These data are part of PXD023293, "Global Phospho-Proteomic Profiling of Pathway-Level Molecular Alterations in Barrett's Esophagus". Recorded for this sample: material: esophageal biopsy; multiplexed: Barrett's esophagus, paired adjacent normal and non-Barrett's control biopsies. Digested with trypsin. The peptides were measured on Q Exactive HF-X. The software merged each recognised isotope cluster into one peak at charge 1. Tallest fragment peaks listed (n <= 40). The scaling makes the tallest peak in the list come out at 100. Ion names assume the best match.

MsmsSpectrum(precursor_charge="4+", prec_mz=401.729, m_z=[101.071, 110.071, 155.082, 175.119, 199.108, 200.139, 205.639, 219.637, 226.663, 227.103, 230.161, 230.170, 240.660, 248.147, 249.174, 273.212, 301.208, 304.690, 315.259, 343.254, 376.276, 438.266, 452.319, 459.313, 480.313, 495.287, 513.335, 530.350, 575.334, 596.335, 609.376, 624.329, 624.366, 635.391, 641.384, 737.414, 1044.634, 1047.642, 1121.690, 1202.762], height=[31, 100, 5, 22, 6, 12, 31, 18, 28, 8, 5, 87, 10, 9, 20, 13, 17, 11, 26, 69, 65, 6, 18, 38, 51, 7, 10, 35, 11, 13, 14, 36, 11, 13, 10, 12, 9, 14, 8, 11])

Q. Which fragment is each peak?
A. [(376.276, "y1+"), (513.335, "y2+"), (301.208, "b1+"), (438.266, "b2+"), (219.637, "b2++"), (495.287, "b3+"), (248.147, "b3++"), (624.329, "b4+"), (737.414, "b5+"), (624.366, "y3-NH3+"), (273.212, "a1+"), (596.335, "a4+"), (101.071, "immonium Q"), (110.071, "immonium H"), (230.170, "tag ion")]

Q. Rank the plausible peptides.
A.
1. [TMT6plex]-AHGELPEQHK[TMT6plex]	confident, 99%

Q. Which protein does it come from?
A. Dedicator of cytokinesis protein 6 (DOCK6, Q96HP0), residues 1862 to 1871.

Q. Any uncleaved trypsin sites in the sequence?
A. Count: 0.

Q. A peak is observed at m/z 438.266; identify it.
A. At m/z 438.266: b2+, corresponding to the first 2 residues (AH), charge 1+.